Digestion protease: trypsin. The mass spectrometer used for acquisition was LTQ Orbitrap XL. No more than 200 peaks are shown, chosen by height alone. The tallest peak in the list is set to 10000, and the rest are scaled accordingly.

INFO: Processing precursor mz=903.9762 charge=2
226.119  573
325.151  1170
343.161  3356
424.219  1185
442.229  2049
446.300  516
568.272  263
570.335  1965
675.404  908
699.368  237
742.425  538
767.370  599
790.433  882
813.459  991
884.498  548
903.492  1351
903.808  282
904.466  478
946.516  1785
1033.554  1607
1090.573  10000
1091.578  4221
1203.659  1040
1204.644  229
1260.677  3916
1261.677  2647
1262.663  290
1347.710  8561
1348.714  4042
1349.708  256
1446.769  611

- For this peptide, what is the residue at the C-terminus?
  That is lysine (K).

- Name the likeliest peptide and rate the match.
  ASTTVSGIGSGVDTQSIVK
Posterior probability: 0.99

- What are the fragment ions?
  y4 = 446.30 | y6 = 675.40 | y7 = 790.43 | y9 = 946.52 | y10 = 1033.55 | y11 = 1090.57 | y12 = 1203.66 | y13 = 1260.68 | y14 = 1347.71 | y15 = 1446.77 | b4-H2O = 343.16 | b5-H2O = 442.23 | b8-H2O = 699.37 | y11 iso1 = 1091.58 | y13 iso1 = 1261.68 | y14 iso1 = 1348.71 | y14 iso2 = 1349.71

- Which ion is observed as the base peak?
  It is y11 at m/z 1090.573: the last 11 residues (GSGVDTQSIVK), charge 1+.

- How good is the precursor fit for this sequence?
  Computed m/z 903.9758, giving +0.4 ppm error.

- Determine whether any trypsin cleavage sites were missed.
  Missed sites: 0.

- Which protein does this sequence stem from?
  Flagellar hook-associated protein 2 (fliD, Q88ES7), residues 2 to 20.